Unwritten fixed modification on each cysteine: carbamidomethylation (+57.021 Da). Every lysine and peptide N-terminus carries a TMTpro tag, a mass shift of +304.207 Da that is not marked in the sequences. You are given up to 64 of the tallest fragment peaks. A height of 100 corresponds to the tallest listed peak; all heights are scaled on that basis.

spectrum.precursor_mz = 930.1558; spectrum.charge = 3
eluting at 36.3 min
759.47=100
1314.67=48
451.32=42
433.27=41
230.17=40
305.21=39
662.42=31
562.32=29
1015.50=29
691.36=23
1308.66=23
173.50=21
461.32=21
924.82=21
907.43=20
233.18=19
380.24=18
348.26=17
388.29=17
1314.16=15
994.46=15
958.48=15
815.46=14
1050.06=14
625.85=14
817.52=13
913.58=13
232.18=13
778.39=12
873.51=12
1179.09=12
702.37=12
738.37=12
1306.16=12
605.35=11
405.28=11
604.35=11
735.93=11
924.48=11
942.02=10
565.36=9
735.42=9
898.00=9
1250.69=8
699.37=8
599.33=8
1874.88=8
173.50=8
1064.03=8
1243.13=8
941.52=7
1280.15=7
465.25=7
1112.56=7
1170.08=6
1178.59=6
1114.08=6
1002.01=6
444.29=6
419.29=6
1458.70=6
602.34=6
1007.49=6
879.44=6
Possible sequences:
* QEESESPVERPLTENPPNK, almost certain, 99%
PTMs: only the fixed ones; Monoisotopic mass: 2787.4536 Da; Precursor error: -2.9 ppm; Matched intensity: 56%; Bond coverage: 13 of 18; Protein match: SRSF protein kinase 1 (Srpk1, A0A9K3Y6Q8); Protein positions: 306-324; Observed mass: 2787.446 Da; Stretches of unproven order: P7-E9, P11-E14
Annotation: 305.21 (tag ion); 380.24 (y4++); 405.28 (a1+); 433.27 (b1+); 451.32 (y1+); 562.32 (b2+); 565.36 (y2+); 662.42 (y3+); 691.36 (b3+); 735.42 (y10++); 735.93 (y10++ 13C); 738.37 (b10++); 759.47 (y4+); 778.39 (b4+); 873.51 (y5+); 879.44 (a5+); 898.00 (y13++); 907.43 (b5+); 924.48 (parent-NH3+++); 924.82 (parent-NH3+++ 13C); 941.52 (y14++); 942.02 (y14++ 13C); 958.48 (b14++); 994.46 (b6+); 1015.50 (b15++); 1064.03 (b16++); 1112.56 (b17++); 1114.08 (y17++); 1170.08 (y18-NH3++); 1458.70 (b10-NH3+)

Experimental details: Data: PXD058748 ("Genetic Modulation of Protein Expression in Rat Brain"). Organism(s): Rattus norvegicus. Conditions of this sample: material: whole brain. Peptides were generated by digestion with trypsin. The fragmentation method was HCD, and the measurements were made on Orbitrap Fusion.